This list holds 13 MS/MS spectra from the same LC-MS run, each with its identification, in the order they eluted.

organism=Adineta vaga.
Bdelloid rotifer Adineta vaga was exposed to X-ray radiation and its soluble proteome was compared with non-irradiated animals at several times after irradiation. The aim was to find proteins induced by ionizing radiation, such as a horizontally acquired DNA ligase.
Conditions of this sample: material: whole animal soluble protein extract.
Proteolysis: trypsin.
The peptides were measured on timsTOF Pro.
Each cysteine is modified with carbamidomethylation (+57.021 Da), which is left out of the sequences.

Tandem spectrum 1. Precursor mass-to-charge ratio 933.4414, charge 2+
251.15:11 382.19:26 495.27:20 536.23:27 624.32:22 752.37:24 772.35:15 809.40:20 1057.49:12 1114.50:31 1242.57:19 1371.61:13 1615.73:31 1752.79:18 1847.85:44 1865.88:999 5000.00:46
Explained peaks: precursor at 1865.88, y10 at 1114.50, y14 at 1615.73, y4 at 536.23, b3 at 382.19, b6 at 752.37, b5 at 624.32, b4 at 495.27, b7 at 809.40, y11 at 1242.57, y15 at 1752.79, y6 at 772.35, y12 at 1371.61, y9 at 1057.49, b2 at 251.15
Suggested sequence: LHMLEQGPSTHVSCNR
Confidence: very strong, 99%
Modified residues: only the fixed ones | Theoretical neutral mass: 1864.8672 Da | Intensity explained: 93% | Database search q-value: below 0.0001 | Neutral mass: 1864.868 Da | Stretches of unproven order: P8-T10, H11-V12, S13-R16

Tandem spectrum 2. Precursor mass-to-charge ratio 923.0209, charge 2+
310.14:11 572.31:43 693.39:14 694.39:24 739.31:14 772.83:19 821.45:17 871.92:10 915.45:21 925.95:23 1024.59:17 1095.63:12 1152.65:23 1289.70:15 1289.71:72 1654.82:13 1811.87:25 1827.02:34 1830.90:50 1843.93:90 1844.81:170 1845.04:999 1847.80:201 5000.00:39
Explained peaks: precursor at 1845.04, y12 at 1289.71, y5 at 572.31, y11 at 1152.65, y9 at 1024.59, b8 at 821.45, b6 at 693.39, y10 at 1095.63
Suggested sequence: LSELIHGAPINKPVSNR
Confidence: strong, 90%
Modified residues: none | Theoretical neutral mass: 1844.0268 Da | Intensity explained: 61% | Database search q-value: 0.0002 | Neutral mass: 1844.027 Da | Stretches of unproven order: L1-I5, P9-K12, P13-R17

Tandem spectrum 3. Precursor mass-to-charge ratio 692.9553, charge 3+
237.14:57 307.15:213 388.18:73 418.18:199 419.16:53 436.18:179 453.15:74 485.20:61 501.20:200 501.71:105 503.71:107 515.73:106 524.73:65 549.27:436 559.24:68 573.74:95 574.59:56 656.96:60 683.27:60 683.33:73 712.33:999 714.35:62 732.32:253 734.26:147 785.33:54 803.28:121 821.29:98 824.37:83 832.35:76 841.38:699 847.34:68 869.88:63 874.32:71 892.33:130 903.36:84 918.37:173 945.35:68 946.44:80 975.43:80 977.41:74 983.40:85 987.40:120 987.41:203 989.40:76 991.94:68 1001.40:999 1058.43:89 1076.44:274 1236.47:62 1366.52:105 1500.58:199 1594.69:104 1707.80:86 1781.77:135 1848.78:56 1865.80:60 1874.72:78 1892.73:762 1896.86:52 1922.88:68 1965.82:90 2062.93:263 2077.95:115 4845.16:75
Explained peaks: y5 at 712.33, y7 at 1001.40, y15 at 1892.73, y6 at 841.38, y4 at 549.27, b10 at 1076.44, b6 at 732.32, y2 at 307.15, y7^2 at 501.20, y3-H2O at 418.18, y3 at 436.18, b8 at 918.37, b9-H2O at 987.40, b10-H2O at 1058.43, y7-H2O at 983.40, y14^2 at 903.36, y6-NH3 at 824.37, y15-H2O at 1874.72, b11 at 1236.47, b12^2 at 683.27, b7-H2O at 785.33, y3-NH3 at 419.16
Suggested sequence: AISCHYADSACEYIECK
Confidence: very strong, 99%
Modified residues: only the fixed ones | Theoretical neutral mass: 2075.8387 Da | Intensity explained: 61% | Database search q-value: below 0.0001 | Neutral mass: 2075.844 Da | Stretches of unproven order: A1-I2, C4-Y6, A7-D8, S9-A10, C16-K17

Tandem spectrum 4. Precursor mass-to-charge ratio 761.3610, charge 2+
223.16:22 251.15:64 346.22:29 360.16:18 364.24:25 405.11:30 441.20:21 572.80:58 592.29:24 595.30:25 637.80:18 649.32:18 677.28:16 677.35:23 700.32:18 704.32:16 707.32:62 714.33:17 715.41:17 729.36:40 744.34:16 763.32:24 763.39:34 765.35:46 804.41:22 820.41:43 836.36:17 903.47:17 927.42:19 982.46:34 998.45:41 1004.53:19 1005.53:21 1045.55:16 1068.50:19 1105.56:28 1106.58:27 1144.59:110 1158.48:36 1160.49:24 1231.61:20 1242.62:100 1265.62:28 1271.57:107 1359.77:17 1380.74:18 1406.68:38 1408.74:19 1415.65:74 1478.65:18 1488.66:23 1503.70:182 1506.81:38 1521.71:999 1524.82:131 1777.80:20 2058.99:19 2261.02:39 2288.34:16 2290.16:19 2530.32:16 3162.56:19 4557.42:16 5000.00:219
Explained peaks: precursor at 1521.71, y10 at 1271.57, b2 at 251.15, y8 at 998.45, y9 at 1158.48, b3-H2O at 346.22, b3 at 364.24, b5 at 595.30, a2 at 223.16, y7 at 927.42
Suggested sequence: HLLCAYMQGLCR
Confidence: strong, 90%
Modified residues: only the fixed ones | Theoretical neutral mass: 1520.7050 Da | Intensity explained: 41% | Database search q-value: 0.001 | Neutral mass: 1520.707 Da | Stretches of unproven order: H1-L2, Y6-R12

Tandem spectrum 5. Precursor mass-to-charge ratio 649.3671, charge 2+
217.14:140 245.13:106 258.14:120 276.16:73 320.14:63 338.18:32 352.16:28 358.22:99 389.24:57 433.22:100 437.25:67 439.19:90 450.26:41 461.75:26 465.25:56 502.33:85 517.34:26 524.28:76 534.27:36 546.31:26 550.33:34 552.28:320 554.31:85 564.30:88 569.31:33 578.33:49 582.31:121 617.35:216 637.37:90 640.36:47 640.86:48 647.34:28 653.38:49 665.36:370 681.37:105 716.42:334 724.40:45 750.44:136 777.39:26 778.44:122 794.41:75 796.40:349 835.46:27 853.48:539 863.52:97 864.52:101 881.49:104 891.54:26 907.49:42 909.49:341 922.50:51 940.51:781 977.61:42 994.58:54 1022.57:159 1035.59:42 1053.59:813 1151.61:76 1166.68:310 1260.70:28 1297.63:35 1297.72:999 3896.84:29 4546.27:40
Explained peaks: precursor at 1297.72, y9 at 1053.59, y8 at 940.51, y7 at 853.48, b7 at 796.40, b8 at 909.49, y6 at 716.42, y10 at 1166.68, y5 at 617.35, b9 at 1022.57, a2 at 217.14, b5 at 582.31, y2-H2O at 258.14, b2 at 245.13, b6 at 681.37, a8 at 881.49, b3 at 358.22, internal SHVD at 439.19, b5-H2O at 564.30, y4 at 502.33, a5 at 554.31, b10 at 1151.61, y2 at 276.16, internal LSHV at 437.25, y3 at 389.24, internal HVDL at 465.25, a9 at 994.58, y8-H2O at 922.50, a6 at 653.38, precursor-H2O^2 isotope at 640.86, precursor-H2O^2 at 640.36, y9-H2O at 1035.59, internal LSH at 338.18, internal HVD at 352.16, y7-H2O at 835.46, y8-H2O^2 at 461.75
Suggested sequence: MLLSHVDLIEK
Confidence: very strong, 99%
Modified residues: none | Theoretical neutral mass: 1296.7112 Da | Intensity explained: 76% | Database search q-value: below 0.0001 | Neutral mass: 1296.720 Da | Stretches of unproven order: none

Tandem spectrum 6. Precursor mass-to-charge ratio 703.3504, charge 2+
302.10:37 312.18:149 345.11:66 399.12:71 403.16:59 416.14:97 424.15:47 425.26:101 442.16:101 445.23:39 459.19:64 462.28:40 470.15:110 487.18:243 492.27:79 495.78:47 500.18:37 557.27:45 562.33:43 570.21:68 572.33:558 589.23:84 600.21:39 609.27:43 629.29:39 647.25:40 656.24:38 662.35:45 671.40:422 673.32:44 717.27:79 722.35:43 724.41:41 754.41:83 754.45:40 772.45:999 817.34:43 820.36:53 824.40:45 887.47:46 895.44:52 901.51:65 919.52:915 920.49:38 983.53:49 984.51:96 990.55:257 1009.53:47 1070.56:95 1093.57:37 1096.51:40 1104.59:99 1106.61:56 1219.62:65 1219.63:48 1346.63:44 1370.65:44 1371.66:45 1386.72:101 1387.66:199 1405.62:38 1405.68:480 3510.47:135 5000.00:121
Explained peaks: y6 at 772.45, y7 at 919.52, y4 at 572.33, precursor at 1405.68, y5 at 671.40, y8 at 990.55, b5 at 487.18, y2 at 312.18, b5-NH3 at 470.15, y3 at 425.26, y9 at 1104.59, b4 at 416.14, b4-NH3 at 399.12, internal DDN at 345.11, y7-H2O at 901.51, y10 at 1219.62, a5 at 459.19, y8^2 at 495.78, b8-NH3 at 817.34, y6-H2O at 754.45, b3 at 302.10
Suggested sequence: ADDNAFTVFIHR
Confidence: very strong, 99%
Modified residues: none | Theoretical neutral mass: 1404.6786 Da | Intensity explained: 65% | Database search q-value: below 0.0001 | Neutral mass: 1404.686 Da | Stretches of unproven order: A1-D2, H11-R12

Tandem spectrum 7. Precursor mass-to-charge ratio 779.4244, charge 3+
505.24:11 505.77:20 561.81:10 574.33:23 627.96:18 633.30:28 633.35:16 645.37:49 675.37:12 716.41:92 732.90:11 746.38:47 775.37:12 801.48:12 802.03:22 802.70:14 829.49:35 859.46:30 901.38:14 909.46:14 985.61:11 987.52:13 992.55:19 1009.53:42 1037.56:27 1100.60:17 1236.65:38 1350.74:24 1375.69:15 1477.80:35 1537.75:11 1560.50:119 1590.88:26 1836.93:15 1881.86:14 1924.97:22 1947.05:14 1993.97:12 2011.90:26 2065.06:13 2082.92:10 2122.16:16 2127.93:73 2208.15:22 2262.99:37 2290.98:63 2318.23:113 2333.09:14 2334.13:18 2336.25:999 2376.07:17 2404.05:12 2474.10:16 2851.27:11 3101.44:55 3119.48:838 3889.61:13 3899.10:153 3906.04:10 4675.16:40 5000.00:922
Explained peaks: precursor at 2336.25, y6 at 746.38, b9 at 1009.53, b11 at 1236.65, b13 at 1477.80, y7 at 859.46, y5 at 633.30, b14 at 1590.88, y19 at 2208.15, y16 at 1924.97, y9 at 1100.60, b17 at 1947.05, y8 at 987.52, b12^2 at 675.37, y4 at 505.24, y12^2 at 732.90, b10^2 at 561.81
Suggested sequence: KAVISNMQHLNLQIIQDQSR
Confidence: strong, 90%
Modified residues: none | Theoretical neutral mass: 2335.2430 Da | Intensity explained: 31% | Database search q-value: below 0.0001 | Neutral mass: 2335.251 Da | Stretches of unproven order: A2-I4, S5-Q8, Q18-R20

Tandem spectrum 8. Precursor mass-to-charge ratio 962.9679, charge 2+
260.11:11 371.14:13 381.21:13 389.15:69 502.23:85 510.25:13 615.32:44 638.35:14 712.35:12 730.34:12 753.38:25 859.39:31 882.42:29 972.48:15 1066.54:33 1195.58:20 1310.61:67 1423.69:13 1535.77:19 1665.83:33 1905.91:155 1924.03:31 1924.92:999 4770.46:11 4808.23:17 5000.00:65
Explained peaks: precursor at 1924.92, b4 at 502.23, b3 at 389.15, y11 at 1310.61, b5 at 615.32, y9 at 1066.54, y14 at 1665.83, b7 at 859.39, y7 at 882.42, y6 at 753.38, y10 at 1195.58, b8 at 972.48, y5 at 638.35, b3-H2O at 371.14, y12 at 1423.69, y3 at 381.21, y4 at 510.25, b6 at 730.34, y12^2 at 712.35, b2 at 260.11
Suggested sequence: CVELIDEIAEDKESFK
Confidence: very strong, 99%
Modified residues: only the fixed ones | Theoretical neutral mass: 1923.9136 Da | Intensity explained: 84% | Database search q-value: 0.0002 | Neutral mass: 1923.921 Da | Stretches of unproven order: C1-V2, S14-K16

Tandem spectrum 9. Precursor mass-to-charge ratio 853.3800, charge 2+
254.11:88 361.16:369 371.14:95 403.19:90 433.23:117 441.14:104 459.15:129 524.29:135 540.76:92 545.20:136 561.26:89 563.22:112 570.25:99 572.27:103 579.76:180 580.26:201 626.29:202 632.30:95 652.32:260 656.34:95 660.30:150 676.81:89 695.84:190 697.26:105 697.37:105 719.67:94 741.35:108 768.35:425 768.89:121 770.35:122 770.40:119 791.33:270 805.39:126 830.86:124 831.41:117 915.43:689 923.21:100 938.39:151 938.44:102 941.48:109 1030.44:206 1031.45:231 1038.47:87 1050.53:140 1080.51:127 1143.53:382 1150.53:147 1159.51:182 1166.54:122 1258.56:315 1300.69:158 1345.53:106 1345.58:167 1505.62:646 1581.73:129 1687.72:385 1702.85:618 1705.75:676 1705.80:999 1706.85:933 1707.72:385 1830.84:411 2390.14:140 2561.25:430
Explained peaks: y7 at 915.43, y12 at 1505.62, y6 at 768.35, y9 at 1143.53, b3 at 361.16, y10 at 1258.56, b7 at 791.33, y8 isotope at 1031.45, y8 at 1030.44, y11 at 1345.58, b8 at 938.39, b5-H2O at 545.20, y4 at 524.29, b5 at 563.22, b11 at 1345.53, y9^2 at 572.27
Suggested sequence: SLCSDLDFDEYSVR
Confidence: very strong, 99%
Modified residues: only the fixed ones | Theoretical neutral mass: 1704.7301 Da | Intensity explained: 31% | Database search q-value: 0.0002 | Protein match: Msx2-interacting protein (XAT740_LOCUS41795, A0A815VW02) | Protein positions: 380-393 | Neutral mass: 1704.745 Da | Stretches of unproven order: S1-L2, D9-E10, S12-R14

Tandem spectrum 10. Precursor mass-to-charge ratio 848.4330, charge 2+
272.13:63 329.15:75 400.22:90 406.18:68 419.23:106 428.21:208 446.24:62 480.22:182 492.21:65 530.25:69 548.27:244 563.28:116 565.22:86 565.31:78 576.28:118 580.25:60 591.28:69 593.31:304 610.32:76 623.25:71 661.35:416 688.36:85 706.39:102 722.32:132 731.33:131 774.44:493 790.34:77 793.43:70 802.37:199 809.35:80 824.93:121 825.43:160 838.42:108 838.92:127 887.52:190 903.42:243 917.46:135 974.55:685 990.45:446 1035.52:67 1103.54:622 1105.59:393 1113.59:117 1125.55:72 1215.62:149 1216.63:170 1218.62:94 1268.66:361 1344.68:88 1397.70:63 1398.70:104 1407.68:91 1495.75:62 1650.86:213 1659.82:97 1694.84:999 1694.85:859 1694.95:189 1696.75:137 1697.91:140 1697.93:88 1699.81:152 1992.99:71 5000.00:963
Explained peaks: y9 at 1103.54, y8 at 990.45, b5 at 593.31, y7 at 903.42, y6 at 802.37, b4 at 480.22, y10 at 1216.63, y5 at 731.33, b5-NH3 at 576.28, b6 at 706.39, y11 at 1344.68, a5 at 565.31, b7 at 793.43, internal GFQI at 446.24
Suggested sequence: FGFQIISTATEYYR
Confidence: strong, 90%
Modified residues: none | Theoretical neutral mass: 1694.8304 Da | Intensity explained: 22% | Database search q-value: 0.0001 | Neutral mass: 1694.851 Da | Stretches of unproven order: F1-F3, T10-R14

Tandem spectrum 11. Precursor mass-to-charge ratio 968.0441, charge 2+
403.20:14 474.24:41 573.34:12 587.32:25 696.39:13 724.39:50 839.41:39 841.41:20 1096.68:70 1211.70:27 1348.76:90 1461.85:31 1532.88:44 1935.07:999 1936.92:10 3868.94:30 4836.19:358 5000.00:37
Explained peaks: precursor at 1935.07, y12 at 1348.76, y10 at 1096.68, b7 at 724.39, b15 at 1532.88, b5 at 474.24, b8 at 839.41, y13 at 1461.85, y11 at 1211.70, b6 at 587.32, b4 at 403.20, a7 at 696.39, y5 at 573.34
Suggested sequence: ASMLAIHDPITLVVALDR
Confidence: strong, 90%
Modified residues: none | Theoretical neutral mass: 1934.0659 Da | Intensity explained: 76% | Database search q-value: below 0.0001 | Neutral mass: 1934.074 Da | Stretches of unproven order: A1-L4, P9-V13, V14-A15, L16-R18

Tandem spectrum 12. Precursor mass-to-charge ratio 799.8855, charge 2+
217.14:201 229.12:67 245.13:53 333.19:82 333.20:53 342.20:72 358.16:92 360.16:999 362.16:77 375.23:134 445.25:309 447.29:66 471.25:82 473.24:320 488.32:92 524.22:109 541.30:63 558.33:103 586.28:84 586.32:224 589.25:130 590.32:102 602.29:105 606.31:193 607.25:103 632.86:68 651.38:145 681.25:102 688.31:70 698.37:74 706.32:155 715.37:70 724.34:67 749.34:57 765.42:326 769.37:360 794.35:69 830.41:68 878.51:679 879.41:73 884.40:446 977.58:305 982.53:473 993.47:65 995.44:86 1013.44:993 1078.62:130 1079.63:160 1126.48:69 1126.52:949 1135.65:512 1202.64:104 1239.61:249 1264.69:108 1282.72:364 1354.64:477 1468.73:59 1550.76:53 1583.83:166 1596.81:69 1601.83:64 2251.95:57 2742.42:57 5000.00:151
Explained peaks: b3 at 360.16, y7 at 1013.44, y8 at 1126.52, y10 at 1354.64, y6 at 884.40, y5 at 769.37, b4 at 473.24, a4 at 445.25, y9 at 1239.61, a2 at 217.14, y4 at 606.31, internal LED at 358.16, y7-H2O at 995.44, y2 at 333.19, internal DILE at 471.25, internal LDI at 342.20, b6 at 715.37, b7 at 830.41, internal LD at 229.12, b2 at 245.13
Suggested sequence: MLDILEDYCIWK
Confidence: very strong, 99%
Modified residues: only the fixed ones | Theoretical neutral mass: 1597.7520 Da | Intensity explained: 49% | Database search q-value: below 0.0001 | Neutral mass: 1597.756 Da | Stretches of unproven order: M1-L2, C9-I10, W11-K12

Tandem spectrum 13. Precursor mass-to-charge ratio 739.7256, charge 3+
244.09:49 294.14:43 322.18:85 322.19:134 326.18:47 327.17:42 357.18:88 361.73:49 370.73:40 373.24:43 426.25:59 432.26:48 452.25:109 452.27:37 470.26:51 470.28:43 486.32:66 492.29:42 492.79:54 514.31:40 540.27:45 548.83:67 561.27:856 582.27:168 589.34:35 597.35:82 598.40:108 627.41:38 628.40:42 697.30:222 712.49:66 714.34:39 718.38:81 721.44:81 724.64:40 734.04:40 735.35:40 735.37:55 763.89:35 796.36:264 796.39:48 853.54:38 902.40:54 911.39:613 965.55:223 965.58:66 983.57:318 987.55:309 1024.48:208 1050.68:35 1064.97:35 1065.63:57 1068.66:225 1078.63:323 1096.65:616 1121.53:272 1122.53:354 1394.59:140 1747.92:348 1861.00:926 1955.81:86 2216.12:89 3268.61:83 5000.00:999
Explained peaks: y15 at 1861.00, y9^2 at 561.27, b9 at 1096.65, y7 at 911.39, y9 isotope at 1122.53, y14 at 1747.92, b9-H2O at 1078.63, b8 at 983.57, y16^2 at 987.55, y9 at 1121.53, y6 at 796.36, a9 at 1068.66, b8-H2O at 965.55, y5 at 697.30, y8 at 1024.48, y4 at 582.27, y2 at 322.19, b4-H2O at 452.25, b3 at 357.18, b10^2 at 597.35, b6-H2O at 721.44, b9^2 at 548.83, b4 at 470.26, b2 at 244.09, internal PIDVD at 540.27, b8^2 at 492.29, internal LRPF at 514.31
Suggested sequence: ENIILRPFIPIDVDMEFR
Confidence: strong, 90%
Modified residues: none | Theoretical neutral mass: 2216.1664 Da | Intensity explained: 70% | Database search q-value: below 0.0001 | Neutral mass: 2216.155 Da | Stretches of unproven order: E1-N2, L5-F8, M15-E16, F17-R18